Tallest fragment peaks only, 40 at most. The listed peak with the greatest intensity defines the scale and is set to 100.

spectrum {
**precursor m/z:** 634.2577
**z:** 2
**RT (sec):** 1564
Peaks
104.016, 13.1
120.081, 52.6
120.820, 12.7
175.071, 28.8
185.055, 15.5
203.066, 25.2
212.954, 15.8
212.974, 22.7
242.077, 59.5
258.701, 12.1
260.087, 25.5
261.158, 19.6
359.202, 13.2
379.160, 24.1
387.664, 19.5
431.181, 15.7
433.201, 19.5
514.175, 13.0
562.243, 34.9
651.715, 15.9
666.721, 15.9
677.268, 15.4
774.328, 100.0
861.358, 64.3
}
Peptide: DSGFSPDEGDNK
Confidence: 0.99
Formula: C51H74N14O24; Calculated mass: 1266.5000 Da; Matched intensity: 81%; Bond coverage: 8 of 11; Neutral mass: 1266.501 Da; Residues the ladder does not order: D1-S2, G9-D10, N11-K12
Peak annotations:
- 261.158: y2 +NK
- 433.201: y4 +GD
- 562.243: y5 +E
- 677.268: y6 +D
- 774.328: y7 +P
- 387.664: y7^2
- 861.358: y8 +S
- 431.181: y8^2
- 203.066: b2 +DS
- 260.087: b3 +G
- 379.160: y7-17^2
- 185.055: b2-18
- 242.077: b3-18
- 175.071: a2
- 514.175: internal PDEGD
- 120.081: imm. F

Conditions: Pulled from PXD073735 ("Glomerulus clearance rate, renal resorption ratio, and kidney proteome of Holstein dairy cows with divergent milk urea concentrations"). Sample from Bos taurus. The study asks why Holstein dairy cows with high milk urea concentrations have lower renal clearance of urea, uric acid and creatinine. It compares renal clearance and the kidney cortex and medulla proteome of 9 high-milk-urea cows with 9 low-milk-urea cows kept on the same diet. Conditions of this sample: strain: German Holstein; material: kidney cortex and medulla; medium: total mixed ration, 15% crude protein. Proteins were digested with trypsin. MS used: Q Exactive HF.